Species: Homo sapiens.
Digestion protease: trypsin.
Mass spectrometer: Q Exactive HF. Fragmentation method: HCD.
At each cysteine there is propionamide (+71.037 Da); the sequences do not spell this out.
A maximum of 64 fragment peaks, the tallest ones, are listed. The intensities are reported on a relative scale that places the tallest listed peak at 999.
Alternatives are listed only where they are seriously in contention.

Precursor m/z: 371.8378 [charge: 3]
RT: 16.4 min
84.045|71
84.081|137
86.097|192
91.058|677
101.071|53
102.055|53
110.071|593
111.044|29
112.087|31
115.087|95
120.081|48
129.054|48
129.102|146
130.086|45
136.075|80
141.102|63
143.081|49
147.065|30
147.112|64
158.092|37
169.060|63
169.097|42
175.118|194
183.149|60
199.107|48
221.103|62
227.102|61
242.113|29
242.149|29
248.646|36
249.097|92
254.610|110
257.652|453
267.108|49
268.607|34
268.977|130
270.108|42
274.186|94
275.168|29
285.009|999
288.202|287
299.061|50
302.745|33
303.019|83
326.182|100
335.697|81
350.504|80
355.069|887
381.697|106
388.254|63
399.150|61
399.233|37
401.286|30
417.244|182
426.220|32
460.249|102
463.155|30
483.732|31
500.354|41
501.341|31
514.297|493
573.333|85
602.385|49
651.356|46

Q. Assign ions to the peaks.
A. 175.118 -> y1, 288.202 -> y2, 417.244 -> y3, 514.297 -> y4, 257.652 -> y4++, 651.356 -> y5, 326.182 -> y5++, 426.220 -> y7++, 483.732 -> y8++, 158.092 -> y1-NH3, 399.233 -> y3-H2O, 248.646 -> y4-H2O++, 381.697 -> y6-H2O++, 270.108 -> b3-CH4SO, 399.150 -> b4-CH4SO, 350.504 -> parent-CH4SO+++, 84.045 -> immonium E-H2O, 86.097 -> immonium L/I, 102.055 -> immonium E, 110.071 -> immonium H, 112.087 -> immonium R-NH3

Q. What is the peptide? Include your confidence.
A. M[Oxidation]DAEHPELR, firm, 99%

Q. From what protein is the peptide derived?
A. Secernin-1 (SCRN1, Q12765), residues 197 to 205.

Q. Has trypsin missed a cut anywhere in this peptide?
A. None were missed.